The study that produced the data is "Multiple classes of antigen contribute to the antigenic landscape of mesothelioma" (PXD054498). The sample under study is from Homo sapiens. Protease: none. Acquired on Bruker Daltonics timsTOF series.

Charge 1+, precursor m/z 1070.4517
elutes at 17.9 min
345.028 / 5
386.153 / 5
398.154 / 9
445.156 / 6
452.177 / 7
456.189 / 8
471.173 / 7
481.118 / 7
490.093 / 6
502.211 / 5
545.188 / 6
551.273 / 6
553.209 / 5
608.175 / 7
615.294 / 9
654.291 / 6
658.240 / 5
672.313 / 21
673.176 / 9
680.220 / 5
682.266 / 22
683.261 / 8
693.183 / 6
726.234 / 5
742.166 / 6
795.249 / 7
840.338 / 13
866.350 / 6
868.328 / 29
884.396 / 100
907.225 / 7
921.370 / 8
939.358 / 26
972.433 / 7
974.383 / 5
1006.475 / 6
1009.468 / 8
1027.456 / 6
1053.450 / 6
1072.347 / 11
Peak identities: y6 615.294; y7 +G 672.313; y9 +PD 884.396; b6 553.209; b7 +E 682.266; b9 +GE 868.328; b10 +A 939.358; y7-18 654.291; b10-18 921.370; a9 840.338; precursor-17 1053.450; b7+i 683.261
Call: GEPDGPEGEAL (confidence 99%)
PTMs: none
Formula: C44H67N11O20
Calculated monoisotopic mass: 1069.4564 Da
Mass error: -11.2 ppm
Cleavages seen: 7 of 10
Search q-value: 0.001
From protein: PDZ domain-containing protein 8 (PDZD8, Q8NEN9)
Organism: Homo sapiens
Order not shown by the fragments: G1-E2, P3-D4, G8-E9